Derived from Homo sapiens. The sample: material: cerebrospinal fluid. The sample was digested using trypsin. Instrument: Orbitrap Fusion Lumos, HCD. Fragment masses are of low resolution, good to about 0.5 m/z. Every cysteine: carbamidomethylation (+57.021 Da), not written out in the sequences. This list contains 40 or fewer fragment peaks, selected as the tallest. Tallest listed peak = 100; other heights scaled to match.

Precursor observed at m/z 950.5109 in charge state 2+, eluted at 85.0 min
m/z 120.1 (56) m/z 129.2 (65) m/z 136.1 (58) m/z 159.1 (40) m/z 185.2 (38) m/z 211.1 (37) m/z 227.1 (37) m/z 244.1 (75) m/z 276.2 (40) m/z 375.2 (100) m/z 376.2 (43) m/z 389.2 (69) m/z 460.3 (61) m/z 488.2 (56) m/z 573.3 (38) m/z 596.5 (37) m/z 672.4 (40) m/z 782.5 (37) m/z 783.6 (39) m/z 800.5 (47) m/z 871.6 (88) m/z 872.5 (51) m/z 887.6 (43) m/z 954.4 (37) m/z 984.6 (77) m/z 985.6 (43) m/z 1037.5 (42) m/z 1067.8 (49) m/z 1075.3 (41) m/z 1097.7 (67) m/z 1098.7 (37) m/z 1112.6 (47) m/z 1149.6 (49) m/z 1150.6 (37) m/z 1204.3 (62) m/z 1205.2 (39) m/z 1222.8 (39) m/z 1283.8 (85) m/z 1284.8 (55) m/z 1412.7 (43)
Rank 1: MDQLEGQ(+0.98)LLAQVLALEK [85%]
Modified residues: deamidation on Q7 | Formula: C83H142N20O28S | Mass error: +2.6 ppm | Explained intensity: 52% | Source protein: Neuronal pentraxin receptor (NPTXR, O95502) | Protein positions: 235-251 | Organism: Homo sapiens
Fragment assignments: 129.2 -> y1-H2O, 276.2 -> y2, 375.2 -> b3, 389.2 -> y3, 460.3 -> y4, 488.2 -> b4, 573.3 -> y5, 672.4 -> y6, 800.5 -> y7, 871.6 -> y8, 872.5 -> y8 13C, 984.6 -> y9, 985.6 -> y9 13C, 1097.7 -> y10, 1098.7 -> y10 13C, 1283.8 -> y12, 1284.8 -> y12 13C, 1412.7 -> y13